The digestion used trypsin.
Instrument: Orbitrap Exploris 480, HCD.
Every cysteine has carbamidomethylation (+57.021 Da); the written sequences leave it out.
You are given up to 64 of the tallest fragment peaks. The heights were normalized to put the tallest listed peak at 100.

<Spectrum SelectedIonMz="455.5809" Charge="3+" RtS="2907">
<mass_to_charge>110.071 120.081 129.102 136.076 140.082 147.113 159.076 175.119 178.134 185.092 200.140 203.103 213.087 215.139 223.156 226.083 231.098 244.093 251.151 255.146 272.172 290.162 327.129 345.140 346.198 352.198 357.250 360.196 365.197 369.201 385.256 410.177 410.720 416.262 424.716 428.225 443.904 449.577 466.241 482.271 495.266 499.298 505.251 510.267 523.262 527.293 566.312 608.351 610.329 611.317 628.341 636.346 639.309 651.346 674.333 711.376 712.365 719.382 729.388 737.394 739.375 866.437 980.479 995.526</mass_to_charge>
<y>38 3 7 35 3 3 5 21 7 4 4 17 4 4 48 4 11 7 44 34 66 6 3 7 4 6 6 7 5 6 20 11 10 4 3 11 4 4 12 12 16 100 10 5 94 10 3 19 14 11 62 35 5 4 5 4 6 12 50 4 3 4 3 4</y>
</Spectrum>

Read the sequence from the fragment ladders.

Precursor m/z 455.5809, charge 3+, neutral mass 1363.721 Da.

Here is the y series, read from the C-terminus and starting from water plus a proton (19.018):
y1 175.119: +156.101 = R
y2 272.172: +97.053 = P
y3 385.256: +113.084 = L/I
y4 499.298: +114.042 = N
y5 628.341: +129.043 = E
y6 729.388: +101.047 = T
Taking the last y ion from MH+ leaves 635.34 = a gap of unknown composition

b ladder as read from the N-terminus, with a proton (1.007) as the base:
b2 251.151: +250.144 = possibly H + L/I (order not shown)
b3 352.198: +101.047 = T
b? 466.241: +114.043 = possibly N, or G + G
b? 523.262: +57.021 = G
b? 636.346: +113.084 = L/I
b? 737.394: +101.048 = T
b? 866.437: +129.043 = E
b? 980.479: +114.042 = N
MH+ less water exceeds the last b ion by 366.24, corresponding to a gap of unknown composition

Together the steps give (250.144 Da)T(114.043 Da)GLTENLPR, with each open stretch written as its mass. Leu and Ile weigh the same, so both are written L.

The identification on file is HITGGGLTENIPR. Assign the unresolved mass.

- HI: calculated 250.143, observed 250.144
- GG: calculated 114.043, observed 114.043
Calculated mass 1363.721 Da; observed 1363.721 Da.

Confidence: 0.99
Peak identities:
m/z 175.12: y(1)
m/z 272.17: y(2)
m/z 385.26: y(3)
m/z 499.30: y(4)
m/z 628.34: y(5)
m/z 729.39: y(6)
m/z 365.20: y(6)^2+
m/z 251.15: b(2)
m/z 352.20: b(3)
m/z 466.24: b(5)
m/z 523.26: b(6)
m/z 636.35: b(7)
m/z 737.39: b(8)
m/z 369.20: b(8)^2+
m/z 866.44: b(9)
m/z 980.48: b(10)
m/z 255.15: y(2)-NH3
m/z 482.27: y(4)-NH3
m/z 610.33: y(5)-H2O
m/z 611.32: y(5)-NH3
m/z 711.38: y(6)-H2O
m/z 712.37: y(6)-NH3
m/z 995.53: y(10)-H2O
m/z 505.25: b(6)-H2O
m/z 719.38: b(8)-H2O
m/z 360.20: b(8)-H2O^2+
m/z 424.72: b(9)-H2O^2+
m/z 223.16: a(2)
m/z 495.27: a(6)
m/z 608.35: a(7)
m/z 449.58: parent-H2O^3+
m/z 159.08: TG internal
m/z 203.10: TE-CO internal
m/z 213.09: TE-H2O internal
m/z 215.14: IT internal
m/z 226.08: EN-H2O internal
m/z 231.10: TE internal
m/z 244.09: EN internal
m/z 327.13: TEN-H2O internal
m/z 345.14: TEN internal
m/z 110.07: imm(H)